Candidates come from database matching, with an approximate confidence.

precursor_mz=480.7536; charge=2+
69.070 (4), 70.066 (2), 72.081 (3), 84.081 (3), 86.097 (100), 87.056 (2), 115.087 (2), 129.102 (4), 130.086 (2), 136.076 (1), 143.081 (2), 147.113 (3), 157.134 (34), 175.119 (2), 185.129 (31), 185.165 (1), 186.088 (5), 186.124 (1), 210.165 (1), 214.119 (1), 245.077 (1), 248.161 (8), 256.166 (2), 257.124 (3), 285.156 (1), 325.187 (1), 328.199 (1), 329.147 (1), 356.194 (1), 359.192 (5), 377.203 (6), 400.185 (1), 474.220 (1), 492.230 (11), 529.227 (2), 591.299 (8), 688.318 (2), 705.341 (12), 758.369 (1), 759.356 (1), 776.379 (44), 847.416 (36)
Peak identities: 147.113 [y1], 248.161 [y2], 377.203 [y3], 492.230 [y4], 591.299 [y5], 705.341 [y6], 776.379 [y7], 847.416 [y8], 185.129 [b2], 256.166 [b3], 129.102 [y1-H2O], 130.086 [y1-NH3], 359.192 [y3-H2O], 474.220 [y4-H2O], 688.318 [y6-NH3], 758.369 [y7-H2O], 759.356 [y7-NH3], 157.134 [a2], 115.087 [internal AA-CO], 143.081 [internal AA], 186.088 [internal AN], 186.124 [internal NV-CO], 214.119 [internal NV], 245.077 [internal DE], 257.124 [internal AAN], 285.156 [internal ANV], 329.147 [internal NVD], 356.194 [internal AANV], 400.185 [internal ANVD], 72.081 [imm(V)], 84.081 [imm(K-NH3)], 86.097 [imm(L/I)], 87.056 [imm(N)]
Shortlist: {"IAANVDETK": "99%"}
Modified residues: none; Precursor mass error: +0.3 ppm; Intensity explained: 96%; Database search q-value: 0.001; Protein match: ABC uptake transporter, substrate-binding protein (NVIE_024150, A0A060HND3); Location: 267-275; Species: Nitrososphaera viennensis; Precursor neutral mass: 959.493 Da; Specificity: one end was not made by the enzyme

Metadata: The sample was taken from Nitrososphaera viennensis EN76. Experimental condition: strain: EN76; material: membrane fraction; medium: freshwater medium with ammonium chloride and pyruvate; setting: continuous bioreactor culture; extract: n-dodecyl-beta-D-maltoside solubilised membrane proteins, gel bands. Protease for the digest: trypsin. Analysis was carried out on Q Exactive HF. Fragments with a clear isotope pattern were recalculated as singly charged ions.